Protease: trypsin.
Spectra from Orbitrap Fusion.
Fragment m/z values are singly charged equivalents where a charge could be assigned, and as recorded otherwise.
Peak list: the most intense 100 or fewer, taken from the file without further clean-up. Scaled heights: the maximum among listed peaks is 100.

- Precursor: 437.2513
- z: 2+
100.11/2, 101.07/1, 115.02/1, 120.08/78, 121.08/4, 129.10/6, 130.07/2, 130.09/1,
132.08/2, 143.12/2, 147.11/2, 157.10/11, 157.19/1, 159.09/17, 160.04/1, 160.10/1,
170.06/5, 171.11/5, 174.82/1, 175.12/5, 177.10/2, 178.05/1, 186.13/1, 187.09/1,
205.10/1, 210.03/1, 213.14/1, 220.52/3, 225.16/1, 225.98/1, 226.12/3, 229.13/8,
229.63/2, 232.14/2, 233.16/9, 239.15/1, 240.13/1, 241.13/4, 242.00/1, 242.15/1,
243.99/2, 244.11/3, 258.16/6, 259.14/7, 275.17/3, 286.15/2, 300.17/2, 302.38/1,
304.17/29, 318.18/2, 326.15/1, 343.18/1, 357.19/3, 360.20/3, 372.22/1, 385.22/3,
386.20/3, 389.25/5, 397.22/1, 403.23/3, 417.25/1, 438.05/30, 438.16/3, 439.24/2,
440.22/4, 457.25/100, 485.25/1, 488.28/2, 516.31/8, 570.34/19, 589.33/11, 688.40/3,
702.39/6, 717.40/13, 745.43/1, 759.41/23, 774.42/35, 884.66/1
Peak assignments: 175.12 y1 +R; 232.14 y2 +G; 360.20 y3 +Q; 457.25 y4 +P; 229.13 y4^2; 570.34 y5 +L; 717.40 y6 +F; 774.42 y7 +G; 157.10 b2 +VG; 304.17 b3 +F; 417.25 b4 +L; 439.24 y4-H2O; 440.22 y4-NH3; 286.15 b3-H2O; 129.10 a2; 389.25 a4; 177.10 internal GF-CO; 205.10 internal GF; 226.12 internal PQ; 318.18 internal GFL; 101.07 imm(Q); 120.08 imm(F); 121.08 imm(F) iso1; 229.63 y4^2 iso1
Possible sequences:
1. VGFLPQGR: 99%
Modifications: none; Chemical formula: C40H64N12O10; Precursor error: +1.4 ppm; Bond coverage: 7 of 7; Neutral mass: 872.488 Da